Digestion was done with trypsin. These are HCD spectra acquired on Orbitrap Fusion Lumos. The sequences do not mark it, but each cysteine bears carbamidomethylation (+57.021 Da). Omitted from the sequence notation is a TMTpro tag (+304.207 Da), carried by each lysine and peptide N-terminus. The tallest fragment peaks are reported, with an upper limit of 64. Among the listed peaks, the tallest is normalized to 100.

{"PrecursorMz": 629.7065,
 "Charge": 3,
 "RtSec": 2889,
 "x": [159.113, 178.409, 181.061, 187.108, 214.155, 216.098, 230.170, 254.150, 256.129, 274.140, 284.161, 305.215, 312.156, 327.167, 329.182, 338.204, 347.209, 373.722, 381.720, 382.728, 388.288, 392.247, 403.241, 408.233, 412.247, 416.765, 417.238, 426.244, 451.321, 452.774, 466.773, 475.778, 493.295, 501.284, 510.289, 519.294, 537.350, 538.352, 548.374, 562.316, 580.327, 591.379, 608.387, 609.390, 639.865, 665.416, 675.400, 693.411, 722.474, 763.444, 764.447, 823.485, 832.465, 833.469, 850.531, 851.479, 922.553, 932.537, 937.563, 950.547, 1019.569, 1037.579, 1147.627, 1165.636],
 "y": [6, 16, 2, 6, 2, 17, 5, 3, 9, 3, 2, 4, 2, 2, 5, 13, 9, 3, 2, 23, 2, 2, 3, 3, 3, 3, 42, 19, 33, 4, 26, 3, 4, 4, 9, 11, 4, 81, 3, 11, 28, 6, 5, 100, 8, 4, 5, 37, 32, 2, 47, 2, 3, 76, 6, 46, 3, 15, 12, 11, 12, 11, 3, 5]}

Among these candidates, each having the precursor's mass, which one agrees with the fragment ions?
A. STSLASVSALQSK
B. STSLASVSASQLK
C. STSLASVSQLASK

Final answer: C, STSLASVSQLASK. Matching b and y ions: 12 for A, 11 for B and 15 for C.

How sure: confident
Annotated peaks:
159.113,SV-CO internal
187.108,SV internal
216.098,SQ internal
256.129,SVS-H2O internal
274.140,SVS internal
305.215,tag ion
329.182,SQL internal
392.247,b1
416.765,y5-H2O²⁺
451.321,y1
493.295,b2
538.352,y2
562.316,b3-H2O
580.327,b3
591.379,y3-H2O
609.390,y3
665.416,a4
675.400,b4-H2O
693.411,b4
722.474,y4
764.447,b5
823.485,a6
833.469,b6-H2O
850.531,y5
851.479,b6
922.553,a7
932.537,b7-H2O
937.563,y6
950.547,b7
1019.569,b8-H2O
1037.579,b8
1147.627,b9-H2O
1165.636,b9